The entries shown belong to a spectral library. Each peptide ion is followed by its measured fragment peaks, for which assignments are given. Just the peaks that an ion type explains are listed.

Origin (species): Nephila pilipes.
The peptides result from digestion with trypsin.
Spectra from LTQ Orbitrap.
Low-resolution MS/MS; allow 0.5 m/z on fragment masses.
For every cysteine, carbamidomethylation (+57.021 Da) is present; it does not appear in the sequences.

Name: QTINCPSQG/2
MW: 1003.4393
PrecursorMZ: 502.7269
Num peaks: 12
204.2 4 y(2)
343.2 2 b(3)
371.2 6 y(4)-NH3
388.2 75 y(4)
493.6 79 parent-H2O++
530.3 3 y(5)-H2O
548.2 13 y(5)
599.1 26 b(5)-H2O
617.1 100 b(5)
662.3 6 y(6)
783.4 2 b(7)-H2O
801.3 15 b(7)
Match confidence: very high

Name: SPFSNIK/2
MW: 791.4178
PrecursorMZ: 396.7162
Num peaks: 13
120.1 4 imm F
157.1 16 a(2)
185.1 27 b(2)
304.9 18 y(5)++
332.2 7 b(3)
353.4 67 y(6)++
374.3 5 y(3)
387.9 33 parent-H2O++
461.3 21 y(4)
608.4 100 y(5)
629.4 2 b(6)-NH3
646.4 5 b(6)
705.4 4 y(6)
Match confidence: very high